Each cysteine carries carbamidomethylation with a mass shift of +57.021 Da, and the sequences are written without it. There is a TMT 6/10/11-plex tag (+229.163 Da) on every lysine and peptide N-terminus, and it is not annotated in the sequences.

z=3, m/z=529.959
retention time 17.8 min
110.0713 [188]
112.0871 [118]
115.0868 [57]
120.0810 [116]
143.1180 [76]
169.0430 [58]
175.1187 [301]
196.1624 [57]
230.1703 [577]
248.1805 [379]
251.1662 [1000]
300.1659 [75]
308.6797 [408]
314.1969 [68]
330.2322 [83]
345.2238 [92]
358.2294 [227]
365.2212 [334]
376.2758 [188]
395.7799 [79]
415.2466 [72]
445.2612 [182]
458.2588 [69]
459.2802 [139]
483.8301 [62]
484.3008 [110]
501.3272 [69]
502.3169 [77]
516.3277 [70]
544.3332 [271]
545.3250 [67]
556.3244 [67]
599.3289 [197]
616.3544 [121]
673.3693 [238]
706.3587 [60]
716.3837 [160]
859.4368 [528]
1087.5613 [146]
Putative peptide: QSVEADIN[+0.9840]GLRR, 99%
PTMs: deamidation on N8; Theoretical neutral mass: 1586.8579 Da; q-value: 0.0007; Neutral mass: 1586.855 Da
Ion assignments:
- Imm-R-NH3, 112.0871
- y1, 175.1187
- whole tag, 230.1703
- y4²⁺, 251.1662
- y5-NH3²⁺, 300.1659
- y5²⁺, 308.6797
- y2-NH3, 314.1969
- a1, 330.2322
- b1, 358.2294
- y6²⁺, 365.2212
- b2, 445.2612
- y8²⁺, 458.2588
- y4-NH3, 484.3008
- y4, 501.3272
- a3, 516.3277
- b3, 544.3332
- y5-NH3, 599.3289
- y5, 616.3544
- b4, 673.3693
- b6, 859.4368
- b8, 1087.5613

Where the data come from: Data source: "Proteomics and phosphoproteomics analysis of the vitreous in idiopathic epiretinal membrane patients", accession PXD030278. This sample is of Homo sapiens origin. The sample: material: vitreous humor. Proteins were cut into peptides with trypsin. MS instrument: Orbitrap Exploris 480 | fragmentation: HCD.